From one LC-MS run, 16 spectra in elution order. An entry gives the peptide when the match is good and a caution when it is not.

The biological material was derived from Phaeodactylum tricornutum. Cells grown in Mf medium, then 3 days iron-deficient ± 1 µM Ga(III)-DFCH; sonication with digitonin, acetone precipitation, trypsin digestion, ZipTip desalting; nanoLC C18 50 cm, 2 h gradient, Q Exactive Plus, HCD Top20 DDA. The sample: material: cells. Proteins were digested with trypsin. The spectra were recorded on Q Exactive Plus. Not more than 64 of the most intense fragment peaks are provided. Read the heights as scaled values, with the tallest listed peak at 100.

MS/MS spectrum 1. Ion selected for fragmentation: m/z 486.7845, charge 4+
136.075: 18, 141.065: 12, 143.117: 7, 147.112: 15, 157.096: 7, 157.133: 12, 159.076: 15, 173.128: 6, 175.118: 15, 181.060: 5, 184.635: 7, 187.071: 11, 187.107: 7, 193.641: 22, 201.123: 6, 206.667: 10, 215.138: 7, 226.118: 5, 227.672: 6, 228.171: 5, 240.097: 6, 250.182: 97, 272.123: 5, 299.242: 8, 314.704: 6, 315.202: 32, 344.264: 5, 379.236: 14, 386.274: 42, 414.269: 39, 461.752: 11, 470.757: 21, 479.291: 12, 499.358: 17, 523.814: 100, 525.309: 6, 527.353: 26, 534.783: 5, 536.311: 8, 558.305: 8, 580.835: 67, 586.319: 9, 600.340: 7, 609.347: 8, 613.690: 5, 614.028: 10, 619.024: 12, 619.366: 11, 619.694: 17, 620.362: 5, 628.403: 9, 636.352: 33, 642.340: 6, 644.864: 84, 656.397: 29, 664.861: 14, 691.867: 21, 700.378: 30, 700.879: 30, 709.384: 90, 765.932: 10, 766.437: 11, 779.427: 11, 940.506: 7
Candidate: unknown

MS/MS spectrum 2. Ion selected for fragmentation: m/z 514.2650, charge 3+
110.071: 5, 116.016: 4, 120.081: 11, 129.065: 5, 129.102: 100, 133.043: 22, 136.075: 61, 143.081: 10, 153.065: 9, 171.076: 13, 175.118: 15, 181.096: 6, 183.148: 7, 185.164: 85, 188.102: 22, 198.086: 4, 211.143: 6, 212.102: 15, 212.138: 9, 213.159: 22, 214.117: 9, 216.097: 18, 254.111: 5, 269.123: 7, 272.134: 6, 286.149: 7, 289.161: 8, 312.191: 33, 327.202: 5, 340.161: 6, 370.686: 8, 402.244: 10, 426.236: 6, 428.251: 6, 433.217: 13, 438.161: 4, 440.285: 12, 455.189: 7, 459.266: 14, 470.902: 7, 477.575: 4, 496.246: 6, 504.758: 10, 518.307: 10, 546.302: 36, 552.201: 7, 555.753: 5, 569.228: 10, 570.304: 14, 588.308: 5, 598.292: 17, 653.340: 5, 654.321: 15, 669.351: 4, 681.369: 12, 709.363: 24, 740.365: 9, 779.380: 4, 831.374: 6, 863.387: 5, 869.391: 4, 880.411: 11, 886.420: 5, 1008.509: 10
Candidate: unassigned

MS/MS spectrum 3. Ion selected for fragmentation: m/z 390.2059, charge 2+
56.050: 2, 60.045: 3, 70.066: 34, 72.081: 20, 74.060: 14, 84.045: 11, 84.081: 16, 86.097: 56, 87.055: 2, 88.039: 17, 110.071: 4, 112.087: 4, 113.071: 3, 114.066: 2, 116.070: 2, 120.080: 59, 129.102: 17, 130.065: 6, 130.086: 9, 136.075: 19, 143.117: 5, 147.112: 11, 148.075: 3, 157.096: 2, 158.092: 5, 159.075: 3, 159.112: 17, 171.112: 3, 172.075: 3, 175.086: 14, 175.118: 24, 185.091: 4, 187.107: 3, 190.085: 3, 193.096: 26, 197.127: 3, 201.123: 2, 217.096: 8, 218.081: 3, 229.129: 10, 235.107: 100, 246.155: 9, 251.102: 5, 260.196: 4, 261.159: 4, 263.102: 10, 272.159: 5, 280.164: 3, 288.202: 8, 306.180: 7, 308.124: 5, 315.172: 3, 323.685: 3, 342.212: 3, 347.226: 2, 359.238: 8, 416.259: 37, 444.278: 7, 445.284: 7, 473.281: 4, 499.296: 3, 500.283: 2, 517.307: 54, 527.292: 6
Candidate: DFTGLAR [85%]
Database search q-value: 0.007; From protein: Uncharacterized protein (PHATR_46709, B5Y3J3)
Ions assigned: 175.118 = y1, 246.155 = y2, 359.238 = y3, 416.259 = y4, 517.307 = y5, 263.102 = b2, 158.092 = y1-NH3, 229.129 = y2-NH3, 342.212 = y3-NH3, 499.296 = y5-H2O, 500.283 = y5-NH3, 323.685 = y6-H2O++, 88.039 = a1, 235.107 = a2, 143.117 = internal GL-CO, 159.075 = internal TG, 171.112 = internal GL, 272.159 = internal TGL, 74.060 = imm(T), 86.097 = imm(L/I), 112.087 = imm(R-NH3), 120.080 = imm(F)

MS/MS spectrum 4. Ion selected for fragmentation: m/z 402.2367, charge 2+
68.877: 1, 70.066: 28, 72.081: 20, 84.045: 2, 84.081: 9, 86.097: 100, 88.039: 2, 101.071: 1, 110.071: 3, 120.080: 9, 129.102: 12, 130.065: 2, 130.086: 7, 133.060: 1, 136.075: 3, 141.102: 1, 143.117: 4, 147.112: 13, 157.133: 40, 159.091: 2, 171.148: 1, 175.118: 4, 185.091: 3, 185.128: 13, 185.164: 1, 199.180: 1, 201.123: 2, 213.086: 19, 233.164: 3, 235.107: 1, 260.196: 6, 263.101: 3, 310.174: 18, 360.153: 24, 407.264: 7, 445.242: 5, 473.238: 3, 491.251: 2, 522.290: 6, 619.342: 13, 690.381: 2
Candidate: LAPDFLK [95%]
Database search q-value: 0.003; From protein: NAD-dependent epimerase/dehydratase domain-containing protein (PTTT1_LOCUS55509, A0A8J9XAW4)
Ions assigned: 147.112 = y1, 260.196 = y2, 407.264 = y3, 522.290 = y4, 619.342 = y5, 310.174 = y5++, 690.381 = y6, 185.128 = b2, 129.102 = y1-H2O, 130.086 = y1-NH3, 157.133 = a2, 185.091 = internal PD-CO, 213.086 = internal PD, 235.107 = internal DF-CO, 263.101 = internal DF, 360.153 = internal PDF, 473.238 = internal PDFL, 70.066 = imm(P), 84.081 = imm(K-NH3), 86.097 = imm(L/I), 88.039 = imm(D), 120.080 = imm(F)

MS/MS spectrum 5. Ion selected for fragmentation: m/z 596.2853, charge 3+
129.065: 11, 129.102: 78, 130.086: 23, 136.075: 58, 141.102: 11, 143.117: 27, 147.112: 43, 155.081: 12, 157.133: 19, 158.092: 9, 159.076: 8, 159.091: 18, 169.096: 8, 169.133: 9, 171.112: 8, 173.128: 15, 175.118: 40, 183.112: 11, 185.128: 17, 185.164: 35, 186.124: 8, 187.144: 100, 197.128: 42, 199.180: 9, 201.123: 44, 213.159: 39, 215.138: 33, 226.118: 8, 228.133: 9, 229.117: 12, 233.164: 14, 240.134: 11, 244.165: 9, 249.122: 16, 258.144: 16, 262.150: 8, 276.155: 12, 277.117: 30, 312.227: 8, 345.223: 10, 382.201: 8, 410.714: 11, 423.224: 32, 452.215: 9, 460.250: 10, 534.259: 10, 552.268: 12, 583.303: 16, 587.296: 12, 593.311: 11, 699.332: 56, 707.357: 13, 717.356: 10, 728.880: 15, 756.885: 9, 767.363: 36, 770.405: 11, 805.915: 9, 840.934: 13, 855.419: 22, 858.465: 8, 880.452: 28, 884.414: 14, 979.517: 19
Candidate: no confident match

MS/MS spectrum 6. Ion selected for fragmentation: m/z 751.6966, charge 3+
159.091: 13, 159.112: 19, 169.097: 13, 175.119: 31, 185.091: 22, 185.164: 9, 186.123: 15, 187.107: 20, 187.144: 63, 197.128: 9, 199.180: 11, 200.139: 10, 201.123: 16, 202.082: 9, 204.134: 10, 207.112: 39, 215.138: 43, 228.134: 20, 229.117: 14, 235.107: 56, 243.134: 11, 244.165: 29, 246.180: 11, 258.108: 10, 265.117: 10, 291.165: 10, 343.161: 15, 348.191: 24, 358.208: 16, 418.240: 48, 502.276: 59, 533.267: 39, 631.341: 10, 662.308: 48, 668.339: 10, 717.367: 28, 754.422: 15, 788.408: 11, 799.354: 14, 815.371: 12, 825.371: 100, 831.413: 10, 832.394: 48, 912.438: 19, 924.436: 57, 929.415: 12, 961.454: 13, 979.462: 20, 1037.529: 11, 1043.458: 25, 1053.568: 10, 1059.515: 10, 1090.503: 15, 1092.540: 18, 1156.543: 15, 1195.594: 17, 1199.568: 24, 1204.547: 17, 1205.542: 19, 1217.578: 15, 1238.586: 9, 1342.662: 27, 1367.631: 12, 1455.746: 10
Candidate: TLVENSEIEFDVEKEAESGK [70%]
Ions assigned: 204.134 = y2, 291.165 = y3, 1238.586 = y11, 1367.631 = y12, 215.138 = b2, 186.123 = y2-H2O, 187.107 = y2-NH3, 197.128 = b2-H2O, 187.144 = a2
Apparently also in the isolation window: AYLLNNM(+15.99)FYNPK/2 at m/z 752.37, with 235.107 = b2, 244.165 = y2, 348.191 = b3, 358.208 = y3, 668.339 = y5, 815.371 = y6, 929.415 = y7, 1043.458 = y8, 1156.543 = y9

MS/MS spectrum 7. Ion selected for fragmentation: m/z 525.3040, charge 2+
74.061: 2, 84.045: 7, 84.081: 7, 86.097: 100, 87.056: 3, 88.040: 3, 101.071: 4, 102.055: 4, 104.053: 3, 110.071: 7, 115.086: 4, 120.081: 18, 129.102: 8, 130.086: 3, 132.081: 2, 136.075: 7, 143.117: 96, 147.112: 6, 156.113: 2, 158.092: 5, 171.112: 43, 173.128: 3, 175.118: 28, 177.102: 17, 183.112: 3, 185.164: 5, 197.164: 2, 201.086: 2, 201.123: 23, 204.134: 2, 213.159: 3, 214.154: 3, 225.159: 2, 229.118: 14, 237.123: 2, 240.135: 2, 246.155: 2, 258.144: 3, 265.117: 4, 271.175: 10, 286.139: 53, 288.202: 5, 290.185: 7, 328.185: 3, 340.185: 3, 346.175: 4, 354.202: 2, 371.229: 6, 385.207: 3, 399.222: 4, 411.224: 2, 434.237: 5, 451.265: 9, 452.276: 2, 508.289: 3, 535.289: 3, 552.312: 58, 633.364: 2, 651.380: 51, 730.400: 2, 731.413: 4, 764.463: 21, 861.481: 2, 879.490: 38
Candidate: VGELYSLIR [45%]
Ions assigned: 175.118 = y1, 288.202 = y2, 651.380 = y5, 764.463 = y6, 286.139 = b3, 399.222 = b4, 158.092 = y1-NH3, 271.175 = y2-NH3, 633.364 = y5-H2O, 129.102 = a2, 258.144 = a3, 371.229 = a4, 84.045 = imm(E-H2O), 86.097 = imm(L/I), 102.055 = imm(E), 136.075 = imm(Y)

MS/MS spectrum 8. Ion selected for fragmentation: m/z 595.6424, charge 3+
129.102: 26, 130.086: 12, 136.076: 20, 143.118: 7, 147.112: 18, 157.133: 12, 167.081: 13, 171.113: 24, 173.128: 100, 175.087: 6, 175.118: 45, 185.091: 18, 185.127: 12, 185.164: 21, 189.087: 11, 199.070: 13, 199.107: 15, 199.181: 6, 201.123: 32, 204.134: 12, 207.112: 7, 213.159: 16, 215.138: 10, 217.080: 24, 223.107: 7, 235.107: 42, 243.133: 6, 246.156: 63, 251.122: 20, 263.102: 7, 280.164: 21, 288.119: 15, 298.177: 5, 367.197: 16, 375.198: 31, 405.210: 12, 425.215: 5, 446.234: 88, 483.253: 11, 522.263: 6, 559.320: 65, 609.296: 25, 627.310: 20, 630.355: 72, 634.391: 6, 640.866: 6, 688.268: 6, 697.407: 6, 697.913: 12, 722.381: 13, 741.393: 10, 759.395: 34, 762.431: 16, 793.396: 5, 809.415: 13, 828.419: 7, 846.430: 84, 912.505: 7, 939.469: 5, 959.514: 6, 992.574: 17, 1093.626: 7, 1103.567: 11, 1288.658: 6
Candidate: unknown

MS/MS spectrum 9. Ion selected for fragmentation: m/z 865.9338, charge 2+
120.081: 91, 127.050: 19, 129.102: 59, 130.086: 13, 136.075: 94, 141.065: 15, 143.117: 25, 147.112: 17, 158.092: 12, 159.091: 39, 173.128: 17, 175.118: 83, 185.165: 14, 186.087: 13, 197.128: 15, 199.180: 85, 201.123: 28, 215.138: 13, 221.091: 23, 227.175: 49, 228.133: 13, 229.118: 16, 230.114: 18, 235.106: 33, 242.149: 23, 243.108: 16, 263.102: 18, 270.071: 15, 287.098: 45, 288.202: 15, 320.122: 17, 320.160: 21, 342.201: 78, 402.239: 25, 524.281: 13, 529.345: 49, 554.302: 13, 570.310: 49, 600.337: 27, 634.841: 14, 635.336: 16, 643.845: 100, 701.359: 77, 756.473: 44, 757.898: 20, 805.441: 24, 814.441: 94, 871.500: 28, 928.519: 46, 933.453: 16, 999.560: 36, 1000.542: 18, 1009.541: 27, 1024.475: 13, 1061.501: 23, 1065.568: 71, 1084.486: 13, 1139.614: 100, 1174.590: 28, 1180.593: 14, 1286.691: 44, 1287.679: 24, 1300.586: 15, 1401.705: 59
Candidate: no confident match

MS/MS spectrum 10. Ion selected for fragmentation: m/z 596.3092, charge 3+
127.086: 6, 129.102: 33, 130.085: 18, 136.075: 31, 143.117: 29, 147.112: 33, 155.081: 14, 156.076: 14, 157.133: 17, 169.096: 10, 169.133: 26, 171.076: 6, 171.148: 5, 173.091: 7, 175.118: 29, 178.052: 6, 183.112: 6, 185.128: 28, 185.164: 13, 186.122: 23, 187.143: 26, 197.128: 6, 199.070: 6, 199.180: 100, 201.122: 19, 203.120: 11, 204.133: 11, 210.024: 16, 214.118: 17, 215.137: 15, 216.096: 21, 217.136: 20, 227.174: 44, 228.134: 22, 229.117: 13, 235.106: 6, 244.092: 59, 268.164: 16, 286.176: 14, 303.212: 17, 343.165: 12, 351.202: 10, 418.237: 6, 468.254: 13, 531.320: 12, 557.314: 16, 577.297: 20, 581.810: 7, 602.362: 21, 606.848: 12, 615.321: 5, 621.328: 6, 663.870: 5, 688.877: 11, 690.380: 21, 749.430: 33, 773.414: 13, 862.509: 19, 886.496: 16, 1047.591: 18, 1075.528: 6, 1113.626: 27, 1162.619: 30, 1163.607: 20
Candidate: none found

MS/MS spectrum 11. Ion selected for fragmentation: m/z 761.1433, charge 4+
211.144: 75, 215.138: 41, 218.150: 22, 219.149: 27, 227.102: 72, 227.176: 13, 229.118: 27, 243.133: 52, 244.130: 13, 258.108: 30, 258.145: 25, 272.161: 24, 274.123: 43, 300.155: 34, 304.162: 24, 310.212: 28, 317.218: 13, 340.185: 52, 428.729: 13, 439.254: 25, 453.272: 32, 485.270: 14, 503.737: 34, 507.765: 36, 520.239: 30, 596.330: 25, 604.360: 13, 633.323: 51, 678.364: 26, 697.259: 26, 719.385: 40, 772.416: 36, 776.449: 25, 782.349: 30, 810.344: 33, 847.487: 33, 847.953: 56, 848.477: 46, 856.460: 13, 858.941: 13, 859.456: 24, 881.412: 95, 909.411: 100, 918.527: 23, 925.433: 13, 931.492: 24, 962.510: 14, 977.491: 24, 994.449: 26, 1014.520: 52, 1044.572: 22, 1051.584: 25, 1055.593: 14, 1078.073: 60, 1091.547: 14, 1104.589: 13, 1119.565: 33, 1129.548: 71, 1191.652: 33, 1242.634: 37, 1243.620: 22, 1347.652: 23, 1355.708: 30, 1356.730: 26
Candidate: unassigned

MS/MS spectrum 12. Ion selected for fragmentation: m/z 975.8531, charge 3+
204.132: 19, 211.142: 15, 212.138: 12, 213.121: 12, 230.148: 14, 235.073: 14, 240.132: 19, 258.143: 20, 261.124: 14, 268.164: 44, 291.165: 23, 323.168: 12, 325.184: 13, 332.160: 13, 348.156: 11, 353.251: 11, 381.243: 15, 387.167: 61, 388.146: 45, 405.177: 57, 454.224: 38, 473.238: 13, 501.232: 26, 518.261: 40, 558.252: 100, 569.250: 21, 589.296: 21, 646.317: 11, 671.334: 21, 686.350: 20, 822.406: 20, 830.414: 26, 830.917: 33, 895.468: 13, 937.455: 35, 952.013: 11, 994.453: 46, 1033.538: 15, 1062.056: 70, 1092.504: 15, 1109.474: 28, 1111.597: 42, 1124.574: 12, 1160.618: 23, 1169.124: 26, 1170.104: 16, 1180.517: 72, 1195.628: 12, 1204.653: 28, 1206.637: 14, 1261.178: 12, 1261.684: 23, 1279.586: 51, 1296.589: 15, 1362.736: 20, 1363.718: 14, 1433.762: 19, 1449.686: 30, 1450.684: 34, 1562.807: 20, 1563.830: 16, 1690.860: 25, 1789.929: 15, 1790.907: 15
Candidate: no reliable match

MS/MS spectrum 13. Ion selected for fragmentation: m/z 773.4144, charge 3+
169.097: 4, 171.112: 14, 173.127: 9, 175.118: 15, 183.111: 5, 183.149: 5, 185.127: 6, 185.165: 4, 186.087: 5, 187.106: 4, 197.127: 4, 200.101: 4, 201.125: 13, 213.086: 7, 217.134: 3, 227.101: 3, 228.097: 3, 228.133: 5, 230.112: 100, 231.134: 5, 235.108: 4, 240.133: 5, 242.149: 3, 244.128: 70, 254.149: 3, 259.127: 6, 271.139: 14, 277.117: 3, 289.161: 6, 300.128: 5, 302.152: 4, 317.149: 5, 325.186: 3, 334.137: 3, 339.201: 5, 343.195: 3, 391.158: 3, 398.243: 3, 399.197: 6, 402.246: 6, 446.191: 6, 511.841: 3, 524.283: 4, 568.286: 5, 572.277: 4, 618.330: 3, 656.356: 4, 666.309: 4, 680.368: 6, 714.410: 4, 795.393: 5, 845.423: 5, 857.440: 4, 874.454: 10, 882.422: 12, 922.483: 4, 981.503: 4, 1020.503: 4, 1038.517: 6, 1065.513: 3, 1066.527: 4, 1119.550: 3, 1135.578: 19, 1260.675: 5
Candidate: none found

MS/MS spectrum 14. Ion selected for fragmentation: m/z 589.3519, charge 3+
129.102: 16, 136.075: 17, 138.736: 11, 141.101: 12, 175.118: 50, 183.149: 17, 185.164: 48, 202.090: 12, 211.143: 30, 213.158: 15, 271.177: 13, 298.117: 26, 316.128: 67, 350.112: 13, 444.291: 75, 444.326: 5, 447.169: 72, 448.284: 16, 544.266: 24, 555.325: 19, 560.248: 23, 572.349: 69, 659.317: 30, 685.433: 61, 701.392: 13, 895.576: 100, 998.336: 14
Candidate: not identified

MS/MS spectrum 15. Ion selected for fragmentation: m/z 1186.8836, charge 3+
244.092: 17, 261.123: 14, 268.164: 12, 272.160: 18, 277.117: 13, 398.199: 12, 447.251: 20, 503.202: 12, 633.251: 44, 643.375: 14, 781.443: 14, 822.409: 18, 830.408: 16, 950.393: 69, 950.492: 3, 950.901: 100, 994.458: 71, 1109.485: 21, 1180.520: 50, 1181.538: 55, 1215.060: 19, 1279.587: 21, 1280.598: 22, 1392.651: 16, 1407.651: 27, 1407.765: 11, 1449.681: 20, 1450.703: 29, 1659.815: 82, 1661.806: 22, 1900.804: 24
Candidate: not identified

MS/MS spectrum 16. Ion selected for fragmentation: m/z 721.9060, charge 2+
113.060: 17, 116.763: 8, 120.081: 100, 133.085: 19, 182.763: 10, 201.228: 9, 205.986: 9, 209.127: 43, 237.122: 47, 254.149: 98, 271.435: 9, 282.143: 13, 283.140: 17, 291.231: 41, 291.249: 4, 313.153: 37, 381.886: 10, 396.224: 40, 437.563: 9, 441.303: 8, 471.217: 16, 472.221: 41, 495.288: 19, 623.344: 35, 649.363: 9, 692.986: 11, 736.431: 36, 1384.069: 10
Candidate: LNPM(+15.99)LGSNLRRR [50%]
Ions assigned: 472.221 = b4